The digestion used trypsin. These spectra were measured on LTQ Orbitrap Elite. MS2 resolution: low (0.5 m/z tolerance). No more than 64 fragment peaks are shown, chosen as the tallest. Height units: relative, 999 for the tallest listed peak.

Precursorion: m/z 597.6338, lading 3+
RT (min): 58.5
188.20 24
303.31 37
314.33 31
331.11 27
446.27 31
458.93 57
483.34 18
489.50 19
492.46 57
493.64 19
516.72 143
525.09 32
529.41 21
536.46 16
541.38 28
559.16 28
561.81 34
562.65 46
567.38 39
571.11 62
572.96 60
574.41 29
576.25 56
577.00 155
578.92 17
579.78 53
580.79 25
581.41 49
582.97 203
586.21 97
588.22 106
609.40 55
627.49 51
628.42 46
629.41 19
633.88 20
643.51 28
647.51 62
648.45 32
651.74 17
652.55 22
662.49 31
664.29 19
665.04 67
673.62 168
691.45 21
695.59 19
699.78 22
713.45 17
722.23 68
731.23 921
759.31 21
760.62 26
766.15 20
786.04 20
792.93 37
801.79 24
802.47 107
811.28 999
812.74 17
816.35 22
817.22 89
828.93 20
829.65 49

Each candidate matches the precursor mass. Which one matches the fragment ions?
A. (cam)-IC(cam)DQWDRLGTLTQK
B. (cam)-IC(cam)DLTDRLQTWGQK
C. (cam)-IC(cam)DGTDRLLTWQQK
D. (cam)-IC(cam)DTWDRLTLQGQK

Choose A, (cam)-IC(cam)DQWDRLGTLTQK. Number of matched b and y ions: 16 for A, 7 for B, 8 for C and 10 for D.

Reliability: fairly confident, 85%
Peak labels: 647.51 = y6+, 458.93 = y8++ +RL, 609.40 = y10++ +WD, 673.62 = y11++ +Q, 731.23 = y12++ +D, 811.28 = y13++ +C(cam), 331.11 = b2+ +(cam)-IC(cam), 446.27 = b3+ +D, 572.96 = b8++, 516.72 = b7++ or y9++, 648.45 = y6+ isotope